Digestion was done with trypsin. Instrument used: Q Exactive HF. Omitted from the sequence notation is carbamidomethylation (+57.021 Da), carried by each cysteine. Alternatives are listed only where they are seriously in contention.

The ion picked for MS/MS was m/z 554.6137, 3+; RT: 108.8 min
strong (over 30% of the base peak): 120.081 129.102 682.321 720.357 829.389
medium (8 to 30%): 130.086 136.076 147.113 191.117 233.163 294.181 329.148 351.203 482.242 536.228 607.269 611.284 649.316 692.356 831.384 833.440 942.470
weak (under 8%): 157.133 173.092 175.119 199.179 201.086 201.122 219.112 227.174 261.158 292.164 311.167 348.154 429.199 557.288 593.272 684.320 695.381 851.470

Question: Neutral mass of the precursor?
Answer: A neutral mass of 1660.819 Da follows from (m/z − 1.00728) × 3.

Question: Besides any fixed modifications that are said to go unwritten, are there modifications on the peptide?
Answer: No.

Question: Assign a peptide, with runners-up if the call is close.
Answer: YKEDIALFAEMGFK (0.99)

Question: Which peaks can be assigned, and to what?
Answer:
120.081 immonium F
129.102 y1-H2O+
130.086 y1-NH3+
136.076 immonium Y
147.113 y1+
173.092 internal-AE-CO
191.117 internal-FA-CO
201.086 internal-AE
219.112 internal-FA
233.163 internal-LF-CO
261.158 internal-LF
292.164 b2+
294.181 y2+
348.154 internal-FAE
351.203 y3+
429.199 internal-EDIA
482.242 y4+
536.228 b4+
593.272 y5-H2O+
611.284 y5+
649.316 b5+
682.321 y6+
692.356 a6+
720.357 b6+
829.389 y7+
833.440 b7+
942.470 y8+

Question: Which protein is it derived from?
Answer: Aryl-phospho-beta-d-glucosidase (BATR1942_17655, A0ABN3ZHN1), residues 68 to 81.

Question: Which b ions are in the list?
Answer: b2, b4, b5, b6 and b7.